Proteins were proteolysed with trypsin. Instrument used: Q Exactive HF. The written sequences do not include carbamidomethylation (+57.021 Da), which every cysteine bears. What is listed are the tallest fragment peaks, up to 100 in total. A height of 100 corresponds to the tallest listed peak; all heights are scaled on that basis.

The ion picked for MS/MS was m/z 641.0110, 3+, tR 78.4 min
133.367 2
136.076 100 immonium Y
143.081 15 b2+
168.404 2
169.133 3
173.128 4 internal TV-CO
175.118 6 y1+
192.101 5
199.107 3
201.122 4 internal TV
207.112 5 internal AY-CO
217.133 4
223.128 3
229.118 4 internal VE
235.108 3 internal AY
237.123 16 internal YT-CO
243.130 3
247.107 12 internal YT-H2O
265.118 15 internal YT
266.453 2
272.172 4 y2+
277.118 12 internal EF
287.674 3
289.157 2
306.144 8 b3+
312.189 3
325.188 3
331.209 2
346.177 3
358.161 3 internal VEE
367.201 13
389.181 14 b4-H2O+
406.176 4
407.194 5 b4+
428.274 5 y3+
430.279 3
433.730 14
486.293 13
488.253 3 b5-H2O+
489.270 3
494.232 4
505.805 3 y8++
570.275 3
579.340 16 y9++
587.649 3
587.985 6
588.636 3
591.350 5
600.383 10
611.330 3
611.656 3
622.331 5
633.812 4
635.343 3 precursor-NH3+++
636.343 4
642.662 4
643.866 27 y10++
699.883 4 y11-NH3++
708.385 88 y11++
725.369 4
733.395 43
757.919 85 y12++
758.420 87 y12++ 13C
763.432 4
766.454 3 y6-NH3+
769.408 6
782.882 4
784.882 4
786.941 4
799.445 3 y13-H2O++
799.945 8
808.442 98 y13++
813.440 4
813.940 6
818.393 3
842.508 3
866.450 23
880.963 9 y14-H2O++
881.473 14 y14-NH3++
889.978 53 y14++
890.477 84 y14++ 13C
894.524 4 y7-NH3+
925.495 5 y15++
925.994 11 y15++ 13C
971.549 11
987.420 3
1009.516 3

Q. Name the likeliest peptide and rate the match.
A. AAYTVEEFVQLLERPR (prob. 0.99)

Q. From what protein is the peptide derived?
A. 6-phosphogluconate dehydrogenase, decarboxylating (gnd, P52208), residues 61 to 76.

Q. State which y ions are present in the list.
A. y1, y2, y3, y8, y9, y10, y11, y12, y13, y14 and y15.

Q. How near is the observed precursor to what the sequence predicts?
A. The computed m/z is 641.0108; the error is therefore +0.3 ppm.

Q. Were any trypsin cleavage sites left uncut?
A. No.